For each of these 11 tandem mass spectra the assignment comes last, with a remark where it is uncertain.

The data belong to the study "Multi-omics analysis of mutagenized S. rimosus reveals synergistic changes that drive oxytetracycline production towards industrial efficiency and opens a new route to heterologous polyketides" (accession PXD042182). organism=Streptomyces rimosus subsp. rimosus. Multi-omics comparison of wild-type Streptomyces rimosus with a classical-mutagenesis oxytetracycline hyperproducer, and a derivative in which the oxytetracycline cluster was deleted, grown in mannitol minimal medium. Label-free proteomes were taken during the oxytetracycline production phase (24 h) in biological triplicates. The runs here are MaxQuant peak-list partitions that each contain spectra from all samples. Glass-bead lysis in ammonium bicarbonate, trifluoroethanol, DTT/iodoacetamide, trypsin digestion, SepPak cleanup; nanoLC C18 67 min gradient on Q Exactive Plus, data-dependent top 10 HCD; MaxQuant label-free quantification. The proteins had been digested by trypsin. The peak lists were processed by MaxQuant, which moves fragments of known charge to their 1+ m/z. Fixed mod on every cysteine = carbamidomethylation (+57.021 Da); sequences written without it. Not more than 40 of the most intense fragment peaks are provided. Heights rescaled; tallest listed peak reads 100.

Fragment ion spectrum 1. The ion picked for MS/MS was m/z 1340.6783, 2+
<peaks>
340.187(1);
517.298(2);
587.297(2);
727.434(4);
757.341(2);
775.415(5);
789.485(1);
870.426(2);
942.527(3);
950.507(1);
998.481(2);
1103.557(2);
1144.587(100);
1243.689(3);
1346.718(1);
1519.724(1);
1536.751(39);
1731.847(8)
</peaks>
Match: no reliable match

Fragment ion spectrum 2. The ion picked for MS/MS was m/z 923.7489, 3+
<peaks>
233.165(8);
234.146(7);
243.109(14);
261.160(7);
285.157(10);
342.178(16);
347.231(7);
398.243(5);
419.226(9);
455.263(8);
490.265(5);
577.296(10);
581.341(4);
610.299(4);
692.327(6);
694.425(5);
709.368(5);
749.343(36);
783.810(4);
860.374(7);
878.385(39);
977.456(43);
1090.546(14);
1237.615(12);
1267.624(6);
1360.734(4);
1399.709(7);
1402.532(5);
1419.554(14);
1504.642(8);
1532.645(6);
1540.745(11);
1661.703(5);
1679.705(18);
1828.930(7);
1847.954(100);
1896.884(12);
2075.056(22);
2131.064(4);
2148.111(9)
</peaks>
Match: no reliable match

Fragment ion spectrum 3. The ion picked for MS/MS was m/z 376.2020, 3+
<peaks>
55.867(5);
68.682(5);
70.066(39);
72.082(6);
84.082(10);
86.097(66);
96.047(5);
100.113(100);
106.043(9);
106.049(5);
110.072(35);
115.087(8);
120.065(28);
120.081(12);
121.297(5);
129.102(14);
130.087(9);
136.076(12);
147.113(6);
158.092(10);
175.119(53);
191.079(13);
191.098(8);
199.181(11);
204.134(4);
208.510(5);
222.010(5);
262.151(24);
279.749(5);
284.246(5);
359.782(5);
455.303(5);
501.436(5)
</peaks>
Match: unknown

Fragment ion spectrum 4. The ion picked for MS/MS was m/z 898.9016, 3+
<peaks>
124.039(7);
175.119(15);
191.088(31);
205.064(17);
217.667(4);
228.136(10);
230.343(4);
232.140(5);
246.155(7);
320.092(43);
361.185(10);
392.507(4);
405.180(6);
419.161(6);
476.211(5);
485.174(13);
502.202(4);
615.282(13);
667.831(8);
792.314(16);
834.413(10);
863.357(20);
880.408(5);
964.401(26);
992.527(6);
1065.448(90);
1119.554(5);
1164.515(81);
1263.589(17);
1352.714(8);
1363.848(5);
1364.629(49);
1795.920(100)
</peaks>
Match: unidentified

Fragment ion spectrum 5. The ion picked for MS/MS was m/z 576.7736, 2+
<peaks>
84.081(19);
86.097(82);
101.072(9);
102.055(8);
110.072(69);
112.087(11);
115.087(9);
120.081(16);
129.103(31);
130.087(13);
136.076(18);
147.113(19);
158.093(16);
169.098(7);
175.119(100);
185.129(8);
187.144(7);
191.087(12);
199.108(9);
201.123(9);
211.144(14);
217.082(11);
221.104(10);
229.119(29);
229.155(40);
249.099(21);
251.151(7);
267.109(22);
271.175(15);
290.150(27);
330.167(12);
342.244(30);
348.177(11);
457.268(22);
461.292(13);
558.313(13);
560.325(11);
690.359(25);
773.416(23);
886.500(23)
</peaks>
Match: unassigned

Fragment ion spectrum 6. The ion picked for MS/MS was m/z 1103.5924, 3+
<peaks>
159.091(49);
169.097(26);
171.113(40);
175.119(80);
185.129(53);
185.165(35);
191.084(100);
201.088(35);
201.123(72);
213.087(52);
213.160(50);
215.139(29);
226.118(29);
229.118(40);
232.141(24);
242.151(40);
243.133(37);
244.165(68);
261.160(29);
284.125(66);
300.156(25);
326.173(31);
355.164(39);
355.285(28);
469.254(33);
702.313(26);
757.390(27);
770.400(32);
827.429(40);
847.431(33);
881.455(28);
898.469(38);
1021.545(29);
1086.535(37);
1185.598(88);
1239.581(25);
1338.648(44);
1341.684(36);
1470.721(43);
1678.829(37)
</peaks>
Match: none found

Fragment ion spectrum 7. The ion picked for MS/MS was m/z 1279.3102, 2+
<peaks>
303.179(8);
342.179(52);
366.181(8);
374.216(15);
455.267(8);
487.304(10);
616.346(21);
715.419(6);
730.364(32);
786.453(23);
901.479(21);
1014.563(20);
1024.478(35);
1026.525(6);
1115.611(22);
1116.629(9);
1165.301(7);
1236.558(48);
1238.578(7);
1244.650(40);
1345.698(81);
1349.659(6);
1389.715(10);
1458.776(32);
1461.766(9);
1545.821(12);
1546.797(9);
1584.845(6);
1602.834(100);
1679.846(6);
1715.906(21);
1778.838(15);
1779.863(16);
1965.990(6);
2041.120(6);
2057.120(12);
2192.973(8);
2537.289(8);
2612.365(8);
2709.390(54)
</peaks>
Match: unassigned

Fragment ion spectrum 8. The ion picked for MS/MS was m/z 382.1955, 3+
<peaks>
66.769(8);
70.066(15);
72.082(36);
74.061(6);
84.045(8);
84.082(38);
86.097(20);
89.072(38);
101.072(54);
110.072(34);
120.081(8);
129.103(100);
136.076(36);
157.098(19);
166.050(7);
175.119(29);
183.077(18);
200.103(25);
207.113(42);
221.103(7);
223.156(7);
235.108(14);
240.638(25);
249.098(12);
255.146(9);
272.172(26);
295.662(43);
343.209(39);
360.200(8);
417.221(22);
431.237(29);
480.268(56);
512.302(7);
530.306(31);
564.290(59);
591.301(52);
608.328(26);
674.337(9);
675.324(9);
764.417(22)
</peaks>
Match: none found

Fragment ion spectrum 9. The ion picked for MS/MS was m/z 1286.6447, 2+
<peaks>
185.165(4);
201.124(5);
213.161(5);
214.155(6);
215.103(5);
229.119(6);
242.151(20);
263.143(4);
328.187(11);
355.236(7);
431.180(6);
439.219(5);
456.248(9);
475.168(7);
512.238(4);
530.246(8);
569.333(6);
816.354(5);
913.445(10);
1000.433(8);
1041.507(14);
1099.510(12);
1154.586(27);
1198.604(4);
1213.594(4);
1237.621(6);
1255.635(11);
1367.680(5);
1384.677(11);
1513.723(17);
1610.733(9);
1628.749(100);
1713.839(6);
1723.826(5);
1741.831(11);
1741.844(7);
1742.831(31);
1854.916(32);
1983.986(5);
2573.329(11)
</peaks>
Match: no peptide assigned

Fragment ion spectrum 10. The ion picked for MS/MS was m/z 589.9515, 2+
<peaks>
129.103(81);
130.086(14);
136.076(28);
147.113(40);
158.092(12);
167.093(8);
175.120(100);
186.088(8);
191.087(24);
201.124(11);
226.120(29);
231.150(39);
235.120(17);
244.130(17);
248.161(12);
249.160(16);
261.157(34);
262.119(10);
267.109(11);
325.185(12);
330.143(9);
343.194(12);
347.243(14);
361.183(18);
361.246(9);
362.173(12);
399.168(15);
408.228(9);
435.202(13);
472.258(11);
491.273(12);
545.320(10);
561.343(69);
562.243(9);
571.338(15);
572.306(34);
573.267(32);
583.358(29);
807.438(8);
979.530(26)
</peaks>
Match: no peptide assigned

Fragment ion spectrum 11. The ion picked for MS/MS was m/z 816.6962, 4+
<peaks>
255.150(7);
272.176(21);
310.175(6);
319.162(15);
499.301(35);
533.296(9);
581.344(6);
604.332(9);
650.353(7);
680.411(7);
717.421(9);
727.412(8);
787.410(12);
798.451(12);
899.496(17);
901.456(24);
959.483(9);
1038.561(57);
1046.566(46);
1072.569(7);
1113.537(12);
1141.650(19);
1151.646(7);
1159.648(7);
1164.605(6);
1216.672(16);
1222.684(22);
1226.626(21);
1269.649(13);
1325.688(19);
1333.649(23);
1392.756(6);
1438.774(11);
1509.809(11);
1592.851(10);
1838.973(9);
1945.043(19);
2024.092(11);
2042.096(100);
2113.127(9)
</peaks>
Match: no reliable match